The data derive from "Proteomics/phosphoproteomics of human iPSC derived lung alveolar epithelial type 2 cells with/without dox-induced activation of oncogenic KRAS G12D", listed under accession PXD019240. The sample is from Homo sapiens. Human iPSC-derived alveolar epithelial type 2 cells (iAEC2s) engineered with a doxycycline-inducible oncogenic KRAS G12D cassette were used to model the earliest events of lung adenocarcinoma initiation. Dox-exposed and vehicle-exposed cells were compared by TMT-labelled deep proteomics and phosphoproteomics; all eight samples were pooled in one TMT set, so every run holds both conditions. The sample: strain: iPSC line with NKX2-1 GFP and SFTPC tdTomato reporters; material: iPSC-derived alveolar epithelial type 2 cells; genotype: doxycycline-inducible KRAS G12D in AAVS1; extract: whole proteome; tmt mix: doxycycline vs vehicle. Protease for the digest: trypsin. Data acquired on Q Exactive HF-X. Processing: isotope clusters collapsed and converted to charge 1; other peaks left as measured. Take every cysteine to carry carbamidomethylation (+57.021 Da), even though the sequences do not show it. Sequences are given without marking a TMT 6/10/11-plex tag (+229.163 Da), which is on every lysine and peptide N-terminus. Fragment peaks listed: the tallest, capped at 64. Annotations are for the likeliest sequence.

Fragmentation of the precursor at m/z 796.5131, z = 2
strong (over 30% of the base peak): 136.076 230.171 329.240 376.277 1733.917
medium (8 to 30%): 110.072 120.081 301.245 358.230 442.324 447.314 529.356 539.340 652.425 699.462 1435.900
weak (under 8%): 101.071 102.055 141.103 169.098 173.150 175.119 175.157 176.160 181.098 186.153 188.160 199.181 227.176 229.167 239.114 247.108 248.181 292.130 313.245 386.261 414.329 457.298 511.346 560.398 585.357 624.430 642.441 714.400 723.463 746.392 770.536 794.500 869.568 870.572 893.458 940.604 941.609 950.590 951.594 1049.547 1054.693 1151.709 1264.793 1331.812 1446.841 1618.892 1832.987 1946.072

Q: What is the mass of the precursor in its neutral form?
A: Evaluating 2 × (m/z − 1.00728) gives 1591.012 Da.

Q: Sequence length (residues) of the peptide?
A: 11 residues long.

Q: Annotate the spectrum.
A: 376.277 y1 | 539.340 y2 | 652.425 y3 | 723.463 y4 | 794.500 y5 | 950.590 y7 | 329.240 b1 | 442.324 b2 | 529.356 b3 | 642.441 b4 | 699.462 b5 | 869.568 b7 | 940.604 b8 | 511.346 b3-H2O | 624.430 b4-H2O | 301.245 a1 | 414.329 a2 | 136.076 imm Y | 230.171 whole tag

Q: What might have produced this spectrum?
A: VLSLGVAALYK
Confidence: confident

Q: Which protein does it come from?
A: Cytochrome c oxidase subunit 6C (COX6C, P09669), residues 28 to 38.